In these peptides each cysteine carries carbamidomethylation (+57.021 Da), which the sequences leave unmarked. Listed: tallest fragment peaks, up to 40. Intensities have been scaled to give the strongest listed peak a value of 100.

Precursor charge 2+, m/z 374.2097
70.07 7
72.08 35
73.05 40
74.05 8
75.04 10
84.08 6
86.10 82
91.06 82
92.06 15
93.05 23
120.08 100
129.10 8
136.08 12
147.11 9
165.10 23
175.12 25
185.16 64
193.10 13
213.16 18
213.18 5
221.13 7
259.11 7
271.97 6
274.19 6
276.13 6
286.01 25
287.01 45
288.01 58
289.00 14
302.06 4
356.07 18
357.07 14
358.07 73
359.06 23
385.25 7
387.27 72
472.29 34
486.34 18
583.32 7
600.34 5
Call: AFGSIPR (confidence 0.80); alternatively other (confidence 0.20)
Peaks accounted for: y1 (175.12), y3 (385.25), y4 (472.29), b3 (276.13), P immonium (70.07), L/I immonium (86.10), F immonium (120.08)

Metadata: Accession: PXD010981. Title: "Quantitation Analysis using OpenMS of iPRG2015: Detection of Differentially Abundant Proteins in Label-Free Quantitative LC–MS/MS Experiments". The sample material stems from Saccharomyces cerevisiae. Yeast tryptic digest (200 ng) spiked with six protein digests; reduced, iodoacetamide-alkylated, trypsin digested; 110 min C18 nanoLC gradient on Easy-nLC 1000; Q Exactive DDA top-10 HCD, profile mode. Recorded for this sample: strain: S288c (ATCC 204508); material: tryptic digest of whole cells with spiked-in protein digests; spike-in mixture: sample 1. Protein cleavage by trypsin. The spectra come from Q Exactive, and fragmentation was by HCD.